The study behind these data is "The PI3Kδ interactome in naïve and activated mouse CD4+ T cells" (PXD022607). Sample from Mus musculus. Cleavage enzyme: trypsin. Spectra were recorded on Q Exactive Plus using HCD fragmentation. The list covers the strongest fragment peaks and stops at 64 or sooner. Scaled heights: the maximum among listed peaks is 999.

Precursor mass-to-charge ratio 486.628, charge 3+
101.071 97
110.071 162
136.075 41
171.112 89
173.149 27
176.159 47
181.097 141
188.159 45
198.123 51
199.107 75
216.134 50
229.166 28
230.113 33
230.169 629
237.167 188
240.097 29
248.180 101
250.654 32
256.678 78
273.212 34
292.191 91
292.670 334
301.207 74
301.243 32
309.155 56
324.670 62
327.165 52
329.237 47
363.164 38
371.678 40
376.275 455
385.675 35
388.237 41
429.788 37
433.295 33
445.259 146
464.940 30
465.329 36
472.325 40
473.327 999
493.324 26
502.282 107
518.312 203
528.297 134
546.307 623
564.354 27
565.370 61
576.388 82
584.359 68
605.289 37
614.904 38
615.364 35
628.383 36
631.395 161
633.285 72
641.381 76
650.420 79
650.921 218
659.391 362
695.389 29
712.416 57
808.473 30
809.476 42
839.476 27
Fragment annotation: 101.071 [immonium Q] | 171.112 [int PT-CO] | 181.097 [int PT-H2O] | 199.107 [int PT] | 230.113 [int TQ] | 230.169 [whole tag] | 237.167 [y2++] | 273.212 [a1+] | 301.207 [b1+] | 309.155 [int PTQ-H2O] | 327.165 [int PTQ] | 376.275 [y1+] | 388.237 [b2+] | 445.259 [b3+] | 473.327 [y2+] | 518.312 [a4+] | 528.297 [b4-H2O+] | 546.307 [b4+] | 584.359 [y3-NH3+] | 631.395 [a5+] | 641.381 [b5-H2O+] | 659.391 [b5+] | 839.476 [b7-H2O+]
Call: [TMT6plex]-ASGTLPTQPK[TMT6plex] (confident, 99%)
Modified residues: a TMT 6/10/11-plex tag on the N-terminus and a TMT 6/10/11-plex tag on K10; Formula: C59[13C]8H114N14[15N]2O19; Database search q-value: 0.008; Precursor neutral mass: 1456.862 Da; Order not shown by the fragments: P6-Q8